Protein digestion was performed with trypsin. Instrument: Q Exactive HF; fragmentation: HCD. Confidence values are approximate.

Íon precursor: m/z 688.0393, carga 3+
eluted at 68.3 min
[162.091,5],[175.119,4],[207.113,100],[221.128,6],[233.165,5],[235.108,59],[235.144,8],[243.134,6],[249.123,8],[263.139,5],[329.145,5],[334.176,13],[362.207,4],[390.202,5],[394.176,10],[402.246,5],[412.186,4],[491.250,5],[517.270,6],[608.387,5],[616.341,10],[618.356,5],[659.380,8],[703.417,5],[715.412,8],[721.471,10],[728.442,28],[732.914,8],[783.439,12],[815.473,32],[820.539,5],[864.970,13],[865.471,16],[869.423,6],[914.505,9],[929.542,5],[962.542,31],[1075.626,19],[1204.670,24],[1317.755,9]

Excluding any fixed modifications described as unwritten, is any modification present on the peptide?
No, nothing to report.

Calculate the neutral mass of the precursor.
Taking the proton mass 1.00728 off the m/z and then multiplying by 3 gives 2061.096 Da.

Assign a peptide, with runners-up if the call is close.
SFVYTFIELFSPTLNRK
Conf.: secure, 99%

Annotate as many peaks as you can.
207.113 (a2); 235.108 (b2); 815.473 (y7); 962.542 (y8); 728.442 (y6); 1204.670 (y10); 1075.626 (y9); 865.471 (y14++ isotope); 864.970 (y14++); 334.176 (b3); 783.439 (y13++); 394.176 (int YTF-H2O); 1317.755 (y11); 914.505 (y15++); 732.914 (y12++); 659.380 (y11++); 249.123 (int TF); 235.144 (int VY-CO); 221.128 (int TF-CO); 243.134 (int IE); 263.139 (int VY); 390.202 (int FIE); 491.250 (int TFIE); 412.186 (int YTF); 362.207 (int TFI)

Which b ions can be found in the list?
b2 and b3.

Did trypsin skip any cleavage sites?
1 left uncut: after R16.

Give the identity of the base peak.
For m/z 207.113, the assignment is a2: the first 2 residues (SF), charge 1+, minus CO.

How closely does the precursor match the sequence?
Theoretical m/z = 688.0384, thus error = +1.2 ppm.